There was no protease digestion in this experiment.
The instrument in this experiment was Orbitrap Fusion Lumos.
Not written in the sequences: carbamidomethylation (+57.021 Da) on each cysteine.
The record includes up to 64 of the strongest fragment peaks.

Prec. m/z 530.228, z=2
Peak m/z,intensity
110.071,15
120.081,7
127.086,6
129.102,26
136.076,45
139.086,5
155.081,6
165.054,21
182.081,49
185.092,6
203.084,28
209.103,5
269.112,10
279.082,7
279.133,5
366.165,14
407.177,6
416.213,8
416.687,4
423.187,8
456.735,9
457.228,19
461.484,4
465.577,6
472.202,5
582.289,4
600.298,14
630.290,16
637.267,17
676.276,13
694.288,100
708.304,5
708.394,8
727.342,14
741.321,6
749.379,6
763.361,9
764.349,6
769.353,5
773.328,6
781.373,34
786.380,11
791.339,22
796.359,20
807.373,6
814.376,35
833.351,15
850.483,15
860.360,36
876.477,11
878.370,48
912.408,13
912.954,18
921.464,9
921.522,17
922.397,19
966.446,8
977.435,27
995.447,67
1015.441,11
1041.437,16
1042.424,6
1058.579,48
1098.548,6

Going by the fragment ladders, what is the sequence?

The precursor ion at m/z 530.228 carries charge 2+, so its neutral mass is 1058.441 Da.

y-ion series, C-terminus onward, starting at 19.018 (water plus a proton):
y1 182.081: +163.063 = Y
y2 269.112: +87.031 = S
y3 366.165: +97.053 = P
y4 423.187: +57.022 = G
y 781.373: +358.186 = residues left unassigned
y 912.408: +131.035 = M
The last y ion falls 147.04 short of MH+, which corresponds to M(+15.99)

b ions: N-terminus first, starting mass one proton (1.007):
b2 279.082: +278.075 = possibly D + Y, or M + M(+15.99)
b3 407.177: +128.095 = K
b5 637.267: +230.090 = possibly E + T, or M + V
b6 694.288: +57.021 = G
b7 791.339: +97.051 = P
b8 878.370: +87.031 = S
Last b ion to MH+ minus water: 163.07 = Y

Combined: M[Oxidation]MK[230.090]GPSY. These steps give only the mass of each gap.

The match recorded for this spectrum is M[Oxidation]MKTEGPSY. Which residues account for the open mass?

Gap 230.090 -> TE (230.090)
Whole peptide: calculated 1058.441 Da, measured 1058.441.

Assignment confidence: good, 85%
Also possible: MM[Oxidation]KTEGPSY [speculative, 10%]
Labelled peaks for the leading candidate: y1 = 182.081; y2 = 269.112; y3 = 366.165; y4 = 423.187; y7 = 781.373; y8 = 912.408; b2 = 279.082; b3 = 407.177; b5 = 637.267; b6 = 694.288; b7 = 791.339; b8 = 878.370; y7-H2O = 763.361; y7-NH3 = 764.349; b6-CH4SO = 630.290; b6-H2O = 676.276; b7-CH4SO = 727.342; b7-H2O = 773.328; b8-CH4SO = 814.376; b8-H2O = 860.360; internal GP-CO = 127.086; internal GP = 155.081; internal PS = 185.092; internal KTEG = 416.213; imm. Y = 136.076